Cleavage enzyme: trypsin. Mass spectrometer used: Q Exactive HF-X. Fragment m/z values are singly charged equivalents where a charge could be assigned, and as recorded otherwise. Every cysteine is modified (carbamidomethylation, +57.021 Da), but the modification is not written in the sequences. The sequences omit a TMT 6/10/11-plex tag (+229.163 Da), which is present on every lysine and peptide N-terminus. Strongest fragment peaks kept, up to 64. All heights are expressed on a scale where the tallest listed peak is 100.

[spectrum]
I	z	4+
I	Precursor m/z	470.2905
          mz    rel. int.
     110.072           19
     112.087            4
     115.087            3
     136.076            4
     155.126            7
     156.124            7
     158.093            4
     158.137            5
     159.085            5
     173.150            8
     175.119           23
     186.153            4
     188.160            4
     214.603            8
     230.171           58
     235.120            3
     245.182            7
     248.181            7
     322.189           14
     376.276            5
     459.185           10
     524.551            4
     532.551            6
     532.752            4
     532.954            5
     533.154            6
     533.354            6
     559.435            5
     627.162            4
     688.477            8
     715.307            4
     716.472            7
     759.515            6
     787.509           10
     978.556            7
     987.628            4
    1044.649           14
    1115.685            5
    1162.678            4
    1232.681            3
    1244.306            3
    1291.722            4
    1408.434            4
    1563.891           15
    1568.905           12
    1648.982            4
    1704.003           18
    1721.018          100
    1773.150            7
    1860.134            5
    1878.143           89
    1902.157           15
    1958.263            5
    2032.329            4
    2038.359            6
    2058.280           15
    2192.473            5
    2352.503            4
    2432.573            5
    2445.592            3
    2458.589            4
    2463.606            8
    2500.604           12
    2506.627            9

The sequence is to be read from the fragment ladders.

Precursor: m/z 470.2905; charge: 4+; neutral mass: 1877.133 Da.

With water plus a proton (19.018) as the starting point, the y ladder from the C-terminus reads:
y1 175.119: +156.101 = R
y ion 978.556: +803.437 = a gap, left open
y ion 1162.678: +184.122 = a gap that fits A + L/I (order open)
y ion 1291.722: +129.044 = E
Spacing between the final y ion and MH+: 586.42 = K(+229.16) with the terminal +229.16

b ladder as read from the N-terminus, with a proton (1.007) as the base:
b2 716.472: +715.465 = a gap that fits E + K(+229.16), after taking off the terminal +229.16 (order open)
b3 787.509: +71.037 = A
b5 987.628: +200.119 = a gap that fits L/I + S, or T + V (order open)
b6 1044.649: +57.021 = G
b7 1115.685: +71.036 = A

Joining the ladders at b 787.509 and y 978.556: 113.08 = L/I
Joining the ladders at b 987.628 and y 978.556: 87.04 = S
Joining the ladders at b 1115.685 and y 175.119: 588.34 = a gap, left open

Partial sequence: KEALSGA<gap 588.34>R. Read L as L or I.

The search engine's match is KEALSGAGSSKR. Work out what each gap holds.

The gap of 588.34 is GSSK[TMT6plex], calculated 588.343.
The whole peptide comes to 1877.130 Da, against 1877.133 measured.

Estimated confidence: confident
Fragment matches: 112.087 imm. R-17, 158.093 y1-17, 175.119 y1, 230.171 whole tag, 559.435 a1, 688.477 a2, 716.472 b2, 759.515 a3, 787.509 b3, 978.556 y8, 987.628 b5, 1044.649 b6, 1115.685 b7, 1162.678 y10, 1291.722 y11, 1878.143 p